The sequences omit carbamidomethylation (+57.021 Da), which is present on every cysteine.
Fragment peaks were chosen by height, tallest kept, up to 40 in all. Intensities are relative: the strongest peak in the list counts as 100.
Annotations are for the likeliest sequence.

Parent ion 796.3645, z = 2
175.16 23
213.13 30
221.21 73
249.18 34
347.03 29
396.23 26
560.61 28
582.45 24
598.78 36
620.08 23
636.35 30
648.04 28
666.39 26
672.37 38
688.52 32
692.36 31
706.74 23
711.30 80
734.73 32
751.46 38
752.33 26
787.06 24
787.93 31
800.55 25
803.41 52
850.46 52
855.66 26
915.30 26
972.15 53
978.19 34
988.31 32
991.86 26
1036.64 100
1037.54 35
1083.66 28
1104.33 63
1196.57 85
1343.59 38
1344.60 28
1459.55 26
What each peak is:
1036.64,y9
1196.57,y10
221.21,a2
850.46,y7
1343.59,y11
672.37,y11^2
751.46,y6
598.78,y10^2
1037.54,y9 M+1
249.18,b2
636.35,y5
1344.60,y11 M+1
396.23,b3
175.16,y1
Potential peptides:
1) TFFCGEVDEGFKR, 0.99
Mods: only the fixed ones | Formula: C71H102N18O22S | Calculated monoisotopic mass: 1590.7137 Da | Explained intensity: 42% | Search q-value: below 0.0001 | Observed mass: 1590.714 Da | Order not shown by the fragments: T1-F2, G5-E6, E9-K12

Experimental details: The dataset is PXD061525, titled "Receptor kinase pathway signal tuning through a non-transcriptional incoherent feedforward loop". The material is from Arabidopsis thaliana. Sample details: treatment: CLE45 peptide; material: roots; dose: 20 nM; time: 3 h treatment; extract: anti-GFP immunoprecipitate, gel lane 15-250 kDa. enzyme=trypsin. Data acquired on Orbitrap Fusion. Fragment masses are of low resolution, good to about 0.5 m/z.